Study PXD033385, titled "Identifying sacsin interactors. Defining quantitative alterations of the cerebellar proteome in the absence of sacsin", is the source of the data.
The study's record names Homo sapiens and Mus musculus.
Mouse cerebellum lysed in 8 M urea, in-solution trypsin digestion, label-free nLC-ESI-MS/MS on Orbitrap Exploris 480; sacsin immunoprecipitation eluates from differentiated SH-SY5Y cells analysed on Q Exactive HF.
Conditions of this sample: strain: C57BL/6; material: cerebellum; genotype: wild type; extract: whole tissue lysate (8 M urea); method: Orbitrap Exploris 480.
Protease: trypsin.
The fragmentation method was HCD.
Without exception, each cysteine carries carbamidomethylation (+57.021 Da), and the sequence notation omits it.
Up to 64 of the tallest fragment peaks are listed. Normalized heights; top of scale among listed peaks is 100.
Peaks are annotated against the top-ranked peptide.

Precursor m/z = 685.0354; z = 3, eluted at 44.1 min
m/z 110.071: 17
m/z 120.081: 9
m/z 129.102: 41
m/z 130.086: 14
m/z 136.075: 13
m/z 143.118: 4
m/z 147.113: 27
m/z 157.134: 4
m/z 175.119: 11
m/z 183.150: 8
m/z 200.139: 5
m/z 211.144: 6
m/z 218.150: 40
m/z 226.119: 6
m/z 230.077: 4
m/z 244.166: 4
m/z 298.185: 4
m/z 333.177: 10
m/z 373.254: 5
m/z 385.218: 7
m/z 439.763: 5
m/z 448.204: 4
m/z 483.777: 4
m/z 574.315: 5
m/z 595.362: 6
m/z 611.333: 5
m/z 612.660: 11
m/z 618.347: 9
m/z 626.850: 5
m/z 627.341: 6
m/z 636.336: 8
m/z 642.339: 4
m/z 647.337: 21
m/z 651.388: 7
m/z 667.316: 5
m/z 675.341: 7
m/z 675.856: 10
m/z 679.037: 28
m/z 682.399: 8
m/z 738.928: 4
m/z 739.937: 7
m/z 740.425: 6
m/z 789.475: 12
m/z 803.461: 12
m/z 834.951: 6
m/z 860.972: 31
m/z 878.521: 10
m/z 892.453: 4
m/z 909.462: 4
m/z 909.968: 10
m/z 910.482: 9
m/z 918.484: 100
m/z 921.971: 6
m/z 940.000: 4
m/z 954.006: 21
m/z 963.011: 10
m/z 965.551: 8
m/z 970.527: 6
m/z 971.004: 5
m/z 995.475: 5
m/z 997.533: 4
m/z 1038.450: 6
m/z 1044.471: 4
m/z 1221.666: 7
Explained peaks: Imm-H = 110.071, y1 = 175.119, a2 = 183.150, b2 = 211.144, y5++ = 298.185, y5 = 595.362, y11++ = 611.333, y18+++ = 647.337, y12++ = 675.856, parent-H2O+++ = 679.037, y17++ = 921.971, b18++ = 940.000, y11 = 1221.666
Candidates:
* IPLANGHEPDETALHLAVR - fairly confident, 85%
Modified residues: none; Formula: C90H145N27O28; Calculated mass: 2052.0752 Da; Matched intensity: 19%; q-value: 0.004; Observed mass: 2052.084 Da; Stretches of unproven order: L3-H7, P9-L14, H15-V18